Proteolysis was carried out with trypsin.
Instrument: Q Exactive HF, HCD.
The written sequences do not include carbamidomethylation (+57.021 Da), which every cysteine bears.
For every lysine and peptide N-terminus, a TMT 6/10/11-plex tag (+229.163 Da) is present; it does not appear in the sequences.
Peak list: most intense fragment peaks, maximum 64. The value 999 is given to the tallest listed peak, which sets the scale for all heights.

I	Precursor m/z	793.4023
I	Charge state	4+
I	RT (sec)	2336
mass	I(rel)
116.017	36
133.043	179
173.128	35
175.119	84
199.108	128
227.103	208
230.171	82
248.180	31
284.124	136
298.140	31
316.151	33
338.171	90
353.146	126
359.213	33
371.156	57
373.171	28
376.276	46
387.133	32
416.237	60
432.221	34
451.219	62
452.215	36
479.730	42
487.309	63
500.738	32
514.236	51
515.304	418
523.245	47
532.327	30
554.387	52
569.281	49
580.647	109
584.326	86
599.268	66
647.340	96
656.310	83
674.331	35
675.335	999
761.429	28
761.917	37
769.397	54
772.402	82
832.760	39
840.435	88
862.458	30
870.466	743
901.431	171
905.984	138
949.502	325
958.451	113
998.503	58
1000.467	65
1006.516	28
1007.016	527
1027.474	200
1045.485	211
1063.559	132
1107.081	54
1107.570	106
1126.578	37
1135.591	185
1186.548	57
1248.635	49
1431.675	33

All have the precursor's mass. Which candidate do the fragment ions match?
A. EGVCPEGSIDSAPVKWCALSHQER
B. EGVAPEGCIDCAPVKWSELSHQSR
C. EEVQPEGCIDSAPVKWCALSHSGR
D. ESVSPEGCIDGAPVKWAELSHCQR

Choose A, EGVCPEGSIDSAPVKWCALSHQER. Ion matches (b and y): 28 for A, 4 for B, 4 for C and 10 for D.

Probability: 0.99
Marked peaks:
675.335 b4
870.466 y12^2
1007.016 y15^2
515.304 b3
949.502 y14^2
1045.485 b8
227.103 internal PE
1027.474 b8-H2O
1135.591 y18^2
133.043 imm. C(cam)
901.431 b6
905.984 y13^2
284.124 internal PEG
1063.559 y16^2
199.108 internal PE-CO
958.451 b7
580.647 y12^3
647.340 a4
840.435 y7
175.119 y1
656.310 y5
230.171 cleaved tag
772.402 y10^2
599.268 internal PEGSID
1000.467 y8
487.309 a3
416.237 b2
998.503 y15-NH3^2
1186.548 y9
371.156 internal PEGS
769.397 y6
1107.081 y17^2
554.387 internal PVK
1248.635 y20^2
569.281 y4
832.760 y20^3
1126.578 y18-H2O^2
432.221 y3
359.213 b1
1431.675 b12
316.151 internal SID
500.738 y8^2
387.133 internal CPE
298.140 internal SID-H2O
373.171 internal GSID